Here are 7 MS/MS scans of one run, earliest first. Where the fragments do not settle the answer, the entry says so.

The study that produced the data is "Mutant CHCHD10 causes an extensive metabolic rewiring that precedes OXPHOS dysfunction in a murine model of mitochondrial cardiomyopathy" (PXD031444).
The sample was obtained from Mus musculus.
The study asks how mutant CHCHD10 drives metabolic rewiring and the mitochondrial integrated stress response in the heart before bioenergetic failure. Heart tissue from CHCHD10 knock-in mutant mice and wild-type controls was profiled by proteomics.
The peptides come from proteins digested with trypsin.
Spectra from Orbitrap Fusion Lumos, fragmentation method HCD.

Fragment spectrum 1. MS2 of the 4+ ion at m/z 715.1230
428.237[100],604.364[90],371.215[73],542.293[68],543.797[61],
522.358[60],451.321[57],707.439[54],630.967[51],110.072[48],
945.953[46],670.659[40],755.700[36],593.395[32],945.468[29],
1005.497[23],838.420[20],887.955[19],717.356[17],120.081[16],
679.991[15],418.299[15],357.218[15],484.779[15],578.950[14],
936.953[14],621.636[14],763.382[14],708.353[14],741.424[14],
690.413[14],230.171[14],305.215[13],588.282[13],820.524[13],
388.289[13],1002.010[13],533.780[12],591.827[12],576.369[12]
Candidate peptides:
- (+304.21)-LGEHNIDVLEGNEQFINAAK(+304.21) plus a calcium ion in place of two protons (+37.947 Da), site not determined: 90%
Peak annotations: H immonium 110.072, F immonium 120.081, whole tag 305.215, b4++ 371.215, b1 418.299, b5++ 428.237, y1 451.321, b6++ 484.779, y2 522.358, b7-NH3++ 533.780, b7++ 542.293, a3 576.369, b8++ 591.827, y3 593.395, b3 604.364, y4-NH3 690.413, y4 707.439, b4 741.424, y5 820.524, y12++ 838.420, y13++ 887.955, y14++ 945.468, b14++ 945.953, y15++ 1002.010

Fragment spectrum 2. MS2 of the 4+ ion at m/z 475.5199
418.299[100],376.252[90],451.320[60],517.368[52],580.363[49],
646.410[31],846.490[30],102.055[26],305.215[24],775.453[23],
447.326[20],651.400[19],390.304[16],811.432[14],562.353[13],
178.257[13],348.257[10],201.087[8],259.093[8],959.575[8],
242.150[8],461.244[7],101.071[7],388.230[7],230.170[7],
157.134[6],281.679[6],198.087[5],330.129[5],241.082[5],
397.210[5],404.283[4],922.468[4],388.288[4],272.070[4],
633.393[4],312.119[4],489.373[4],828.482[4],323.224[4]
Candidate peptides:
- (+304.21)-LVEEAIQC(+57.02)AEK(+304.21) isolated at M+1: 99%
Modified residues: a TMTpro tag on the N-terminus, carbamidomethylation on C8 and a TMTpro tag on K11
Formula: C70[13C]14H142N16[15N]4O26S
Monoisotopic mass: 1897.0476 Da
Matched intensity: 76%
Bonds covered: 10 of 10
Peak annotations: Q immonium 101.071, E immonium 102.055, int. EA 201.087, int. EE-H2O 241.082, int. IQ 242.150, int. EE 259.093, y2-H2O++ 281.679, whole tag 305.215, int. EEA-H2O 312.119, int. EEA 330.129, a1 390.304, y4-H2O++ 397.210, b1 418.299, y1 451.320, y5-H2O++ 461.244, a2 489.373, b2 517.368, y2-H2O 562.353, y2 580.363, y3-H2O 633.393, b3 646.410, y3 651.400, b4 775.453, y4 811.432, b5-H2O 828.482, b5 846.490, y5-NH3 922.468, b6 959.575

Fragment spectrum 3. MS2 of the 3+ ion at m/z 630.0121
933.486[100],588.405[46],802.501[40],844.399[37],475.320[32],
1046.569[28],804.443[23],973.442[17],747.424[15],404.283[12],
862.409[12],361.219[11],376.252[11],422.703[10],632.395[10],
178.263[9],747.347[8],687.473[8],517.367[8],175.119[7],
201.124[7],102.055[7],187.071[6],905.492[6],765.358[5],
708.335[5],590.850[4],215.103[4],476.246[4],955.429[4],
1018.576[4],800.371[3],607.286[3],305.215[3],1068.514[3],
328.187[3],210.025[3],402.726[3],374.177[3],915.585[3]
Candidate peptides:
- (+304.21)-AVLVDLE(-18.01)PGTMDSVR: 35%
Peak annotations: y1 175.119, int. VD 215.103, whole tag 305.215, int. LVD 328.187, y3 361.219, y7-H2O++ 374.177, b1 376.252, y8-H2O++ 422.703, b2 475.320, y4 476.246, b3 588.405, y5 607.286, b4 687.473, y6 708.335, y7-H2O 747.347, y7 765.358, b5 802.501, y8-H2O 844.399, y8 862.409, b6 915.585, y9-H2O 955.429, y9 973.442, y10-H2O 1068.514

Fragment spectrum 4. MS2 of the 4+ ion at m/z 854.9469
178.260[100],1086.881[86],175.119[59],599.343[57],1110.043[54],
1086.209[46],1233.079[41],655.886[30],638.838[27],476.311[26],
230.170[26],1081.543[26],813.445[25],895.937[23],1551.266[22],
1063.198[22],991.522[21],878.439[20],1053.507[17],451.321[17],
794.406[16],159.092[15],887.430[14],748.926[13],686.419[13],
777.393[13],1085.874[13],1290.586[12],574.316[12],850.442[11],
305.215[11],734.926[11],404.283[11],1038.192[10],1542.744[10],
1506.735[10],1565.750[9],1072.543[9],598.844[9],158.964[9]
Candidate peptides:
- (+304.21)-VK(+304.21)DMDLWEQQEEERITTMQLER isolated at M+1: 99%
Modified residues: a TMTpro tag on the N-terminus and a TMTpro tag on K2
Formula: C134[13C]14H241N35[15N]4O48S2
Monoisotopic mass: 3414.7409 Da
Matched intensity: 55%
Bonds covered: 13 of 21
Peak annotations: W immonium 159.092, y1 175.119, whole tag 305.215, b1 404.283, b3++ 476.311, y9++ 574.316, b5++ 599.343, y10++ 638.838, b6++ 655.886, b7++ 748.926, y6 777.393, int. K(+304.21)DMD 794.406, b8++ 813.445, parent-NH3++++ 850.442, y7 878.439, y14-NH3++ 887.430, y14++ 895.937, y8 991.522, y16++ 1053.507, y17++ 1110.043, y19++ 1233.079, y20++ 1290.586, y21++ 1506.735

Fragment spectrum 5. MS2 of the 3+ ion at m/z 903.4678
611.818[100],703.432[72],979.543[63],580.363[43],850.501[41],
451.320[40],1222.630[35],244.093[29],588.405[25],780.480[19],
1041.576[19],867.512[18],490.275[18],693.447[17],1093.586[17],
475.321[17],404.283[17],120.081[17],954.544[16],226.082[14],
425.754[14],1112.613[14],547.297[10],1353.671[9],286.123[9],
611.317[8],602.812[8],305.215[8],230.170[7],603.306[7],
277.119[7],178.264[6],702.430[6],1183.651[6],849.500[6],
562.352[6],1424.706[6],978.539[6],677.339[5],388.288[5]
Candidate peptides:
- (+304.21)-VALDFENEMATAASSSSLEK(+304.21): 99%
Modified residues: a TMTpro tag on the N-terminus and a TMTpro tag on K20
Formula: C104[13C]14H192N24[15N]4O41S
Monoisotopic mass: 2707.3872 Da
Matched intensity: 73%
Bonds covered: 19 of 19
Peak annotations: F immonium 120.081, int. EN-H2O 226.082, int. EN 244.093, int. FE 277.119, whole tag 305.215, b1 404.283, y1 451.320, b2 475.321, y2-H2O 562.352, y2 580.363, b3 588.405, y3 693.447, b4 703.432, y4 780.480, y5-H2O 849.500, b5 850.501, y5 867.512, y6 954.544, b6 979.543, y7 1041.576, b7 1093.586, y8 1112.613, y9 1183.651, b8 1222.630, b9 1353.671, b10 1424.706

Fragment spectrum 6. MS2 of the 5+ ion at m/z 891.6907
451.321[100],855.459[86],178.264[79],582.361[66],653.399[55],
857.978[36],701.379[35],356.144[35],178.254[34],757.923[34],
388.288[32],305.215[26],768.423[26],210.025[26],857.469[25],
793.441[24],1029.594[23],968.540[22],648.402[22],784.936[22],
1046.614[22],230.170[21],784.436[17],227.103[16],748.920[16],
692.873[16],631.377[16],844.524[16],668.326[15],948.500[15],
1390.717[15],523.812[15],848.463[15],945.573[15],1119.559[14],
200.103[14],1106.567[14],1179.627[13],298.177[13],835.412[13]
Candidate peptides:
- QSK(+304.21)PVTTPEEIAQVATISANGDK(+304.21)DIGNIISDAMK(+304.21): 90%
Modified residues: a TMTpro tag on K3, a TMTpro tag on K23 and a TMTpro tag on K34
Formula: C174[13C]21H328N44[15N]6O64S
Monoisotopic mass: 4453.4196 Da
Matched intensity: 75%
Bonds covered: 14 of 33
Peak annotations: int. AQ 200.103, int. PE 227.103, int. PVT 298.177, whole tag 305.215, int. PEE 356.144, y1 451.321, b7++ 523.812, y2 582.361, b3-NH3 631.377, b3 648.402, y3 653.399, int. PEEIAQ 668.326, b10-NH3++ 692.873, b10++ 701.379, b11-H2O++ 748.920, b11++ 757.923, y4 768.423, b12-H2O++ 784.436, b12-NH3++ 784.936, b12++ 793.441, b5 844.524, b13-H2O++ 848.463, y5 855.459, b13++ 857.469, b13++ 13C 857.978, b6 945.573, y6 968.540, b7-NH3 1029.594, b7 1046.614

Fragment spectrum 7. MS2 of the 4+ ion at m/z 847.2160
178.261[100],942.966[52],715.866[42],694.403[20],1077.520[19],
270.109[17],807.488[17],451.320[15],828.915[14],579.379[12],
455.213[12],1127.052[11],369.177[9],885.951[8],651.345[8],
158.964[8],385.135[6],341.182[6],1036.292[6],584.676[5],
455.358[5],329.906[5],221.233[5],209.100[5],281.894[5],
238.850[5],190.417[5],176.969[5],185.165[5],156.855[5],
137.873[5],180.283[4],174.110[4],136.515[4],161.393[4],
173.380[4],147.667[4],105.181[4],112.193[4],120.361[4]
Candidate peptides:
- (+304.21)-ILFHGEGDQEPELDPGDVIIVLDQK(+304.21) isolated at M+1: 90%
Modified residues: a TMTpro tag on the N-terminus and a TMTpro tag on K25
Formula: C140[13C]14H244N32[15N]4O48
Monoisotopic mass: 3383.8110 Da
Matched intensity: 53%
Bonds covered: 10 of 24
Peak annotations: int. DPG 270.109, int. PGDV 369.177, int. DPGD 385.135, y1 451.320, int. PELD 455.213, y2 579.379, b9++ 651.345, y3 694.403, b10++ 715.866, y4 807.488, b12++ 828.915, b14++ 942.966, b17++ 1077.520, b18++ 1127.052